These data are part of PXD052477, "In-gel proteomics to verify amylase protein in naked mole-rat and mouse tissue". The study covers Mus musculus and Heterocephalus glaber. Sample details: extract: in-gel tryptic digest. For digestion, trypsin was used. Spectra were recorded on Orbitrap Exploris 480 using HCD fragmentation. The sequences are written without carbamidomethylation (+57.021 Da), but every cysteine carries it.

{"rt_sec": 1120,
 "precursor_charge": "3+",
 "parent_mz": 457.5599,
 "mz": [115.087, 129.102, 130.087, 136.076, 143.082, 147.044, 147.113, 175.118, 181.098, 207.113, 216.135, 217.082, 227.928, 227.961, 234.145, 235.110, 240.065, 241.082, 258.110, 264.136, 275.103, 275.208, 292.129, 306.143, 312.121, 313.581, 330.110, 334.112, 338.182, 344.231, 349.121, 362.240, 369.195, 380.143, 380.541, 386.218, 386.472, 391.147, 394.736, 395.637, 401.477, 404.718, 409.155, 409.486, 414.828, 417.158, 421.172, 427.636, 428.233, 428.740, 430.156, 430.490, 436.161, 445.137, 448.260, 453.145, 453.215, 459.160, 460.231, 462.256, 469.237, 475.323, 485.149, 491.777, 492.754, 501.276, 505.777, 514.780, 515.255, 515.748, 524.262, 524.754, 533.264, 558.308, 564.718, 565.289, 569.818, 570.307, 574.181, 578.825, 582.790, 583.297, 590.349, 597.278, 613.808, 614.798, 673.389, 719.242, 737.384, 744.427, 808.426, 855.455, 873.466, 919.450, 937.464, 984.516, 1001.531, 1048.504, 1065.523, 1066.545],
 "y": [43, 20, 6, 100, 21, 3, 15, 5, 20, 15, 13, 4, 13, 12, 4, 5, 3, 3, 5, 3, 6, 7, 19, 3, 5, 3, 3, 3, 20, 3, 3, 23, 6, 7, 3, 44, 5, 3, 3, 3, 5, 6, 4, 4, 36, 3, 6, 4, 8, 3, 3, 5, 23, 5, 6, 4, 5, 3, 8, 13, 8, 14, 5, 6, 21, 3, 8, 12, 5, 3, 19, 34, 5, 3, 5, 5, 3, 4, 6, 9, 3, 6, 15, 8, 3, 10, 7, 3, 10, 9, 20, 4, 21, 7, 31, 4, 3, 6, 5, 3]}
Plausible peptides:
1. AAYQEAM[Oxidation]DISKK - 99%
Calculated mass: 1369.6548 Da
Error: +2.3 ppm
Share of listed intensity explained: 55%
Protein match: 14-3-3 protein sigma (SFN, A0A0P6J2R7)
Protein's organism: Heterocephalus glaber
Order not fixed by the main ion series: none
Fragment annotation: {"y1": 147.113, "y2": 275.208, "y3": 362.240, "y4": 475.323, "y5": 590.349, "y6": 737.384, "y6++": 369.195, "y7": 808.426, "y7++": 404.718, "y8": 937.464, "y8++": 469.237, "y9": 1065.523, "y9++": 533.264, "y10++": 614.798, "b2": 143.082, "b3": 306.143, "y1-H2O": 129.102, "y1-NH3": 130.087, "y3-H2O": 344.231, "y6-CH4SO": 673.389, "y7-CH4SO": 744.427, "y8-CH4SO": 873.466, "y8-H2O": 919.450, "y8-H2O++": 460.231, "y9-CH4SO": 1001.531, "y9-NH3": 1048.504, "y9-H2O++": 524.262, "y9-NH3++": 524.754, "a2": 115.087, "AY-CO internal": 207.113, "SK internal": 216.135, "AY internal": 235.110, "QE internal": 258.110, "YQ-CO internal": 264.136, "YQ internal": 292.129, "YQE internal": 421.172, "Imm-Y": 136.076}